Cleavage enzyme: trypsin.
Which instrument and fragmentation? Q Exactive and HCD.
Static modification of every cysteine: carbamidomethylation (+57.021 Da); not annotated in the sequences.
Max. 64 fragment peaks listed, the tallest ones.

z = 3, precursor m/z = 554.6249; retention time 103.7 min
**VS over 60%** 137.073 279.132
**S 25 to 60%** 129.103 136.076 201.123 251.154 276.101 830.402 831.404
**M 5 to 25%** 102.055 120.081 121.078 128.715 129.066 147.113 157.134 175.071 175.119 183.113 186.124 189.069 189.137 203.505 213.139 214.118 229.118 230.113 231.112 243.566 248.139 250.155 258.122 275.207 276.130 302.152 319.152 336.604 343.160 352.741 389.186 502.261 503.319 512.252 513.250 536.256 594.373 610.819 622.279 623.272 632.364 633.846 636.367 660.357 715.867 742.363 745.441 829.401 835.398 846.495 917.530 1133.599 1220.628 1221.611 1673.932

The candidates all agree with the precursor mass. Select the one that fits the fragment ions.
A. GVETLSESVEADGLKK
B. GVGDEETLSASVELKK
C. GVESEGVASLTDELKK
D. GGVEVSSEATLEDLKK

The answer is D. b and y ions that find a matching peak: 2 for A, 3 for B, 4 for C and 13 for D.

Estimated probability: 99%
Peak assignments: Imm-E at 102.055 | y1-H2O at 129.103 | y1 at 147.113 | a3 at 186.124 | b3 at 214.118 | y2 at 275.207 | b4 at 343.160 | y4 at 503.319 | y11^2 at 610.819 | y5 at 632.364 | y12^2 at 660.357 | y13-H2O^2 at 715.867 | y6 at 745.441 | y7 at 846.495 | y8 at 917.530 | y10 at 1133.599 | y11 at 1220.628